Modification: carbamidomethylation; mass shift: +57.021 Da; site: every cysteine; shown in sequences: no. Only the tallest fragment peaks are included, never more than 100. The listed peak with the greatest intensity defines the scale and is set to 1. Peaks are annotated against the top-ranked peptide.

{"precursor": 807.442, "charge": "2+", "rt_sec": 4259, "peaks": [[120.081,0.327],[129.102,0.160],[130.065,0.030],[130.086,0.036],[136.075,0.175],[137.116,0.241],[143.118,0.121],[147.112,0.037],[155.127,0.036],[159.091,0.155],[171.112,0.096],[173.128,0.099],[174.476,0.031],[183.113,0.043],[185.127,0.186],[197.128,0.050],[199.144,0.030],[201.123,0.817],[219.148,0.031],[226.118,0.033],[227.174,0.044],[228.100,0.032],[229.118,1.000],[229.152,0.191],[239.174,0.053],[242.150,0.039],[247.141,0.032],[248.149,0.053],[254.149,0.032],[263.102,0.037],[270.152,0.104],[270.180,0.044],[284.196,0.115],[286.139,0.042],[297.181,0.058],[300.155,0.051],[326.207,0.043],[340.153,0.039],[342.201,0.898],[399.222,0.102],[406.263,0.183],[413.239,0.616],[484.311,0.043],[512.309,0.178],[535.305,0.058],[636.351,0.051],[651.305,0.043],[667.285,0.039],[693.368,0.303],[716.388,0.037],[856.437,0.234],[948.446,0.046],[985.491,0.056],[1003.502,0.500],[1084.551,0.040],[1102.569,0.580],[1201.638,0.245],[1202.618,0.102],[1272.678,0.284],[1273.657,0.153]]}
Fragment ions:
155.13: y1+ +K[+8.0142]
270.15: y2+ +D
406.26: y3+ +K[+8.0142]
535.31: y4+ +E
636.35: y5+ +T
693.37: y6+ +G
856.44: y7+ +Y
1003.50: y8+ +F
1102.57: y9+ +V
1201.64: y10+ +V
1272.68: y11+ +A
229.12: b2+ +DL
342.20: b3+ +L
413.24: b4+ +A
512.31: b5+ +V
137.12: y1-H2O+
985.49: y8-H2O+
1084.55: y9-H2O+
201.12: a2+
484.31: a5+
143.12: int. AV-CO
171.11: int. AV
185.13: int. LA
199.14: int. VV
227.17: int. LL
270.18: int. AVV
284.20: int. LAV
120.08: immonium F
136.08: immonium Y
Putative peptide: DLLAVVFYGTEK[+8.0142]DK[+8.0142]
Certainty: confident, 99%
Elemental formula: C62[13C]12H116N12[15N]4O23
Calculated mass: 1612.8683 Da
Bonds covered: 12 of 13
From protein: X-ray repair cross-complementing protein 6 (XRCC6, P12956)
Order taken from the database: D1-L2

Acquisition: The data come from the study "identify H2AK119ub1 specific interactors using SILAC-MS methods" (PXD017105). The analysed material came from Homo sapiens. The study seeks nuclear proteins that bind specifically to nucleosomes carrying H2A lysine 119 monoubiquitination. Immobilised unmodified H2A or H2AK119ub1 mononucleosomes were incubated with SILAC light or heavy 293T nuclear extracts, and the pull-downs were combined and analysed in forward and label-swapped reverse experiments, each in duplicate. Sample conditions: strain: HEK293T; material: nuclear extract pull-down; extract: mononucleosome pull-down, in-gel digest; bait: H2AK119ub1 mononucleosome and unmodified H2A mononucleosome mixed. Digested with trypsin. The measurements used Q Exactive as the mass spectrometer and HCD for fragmentation.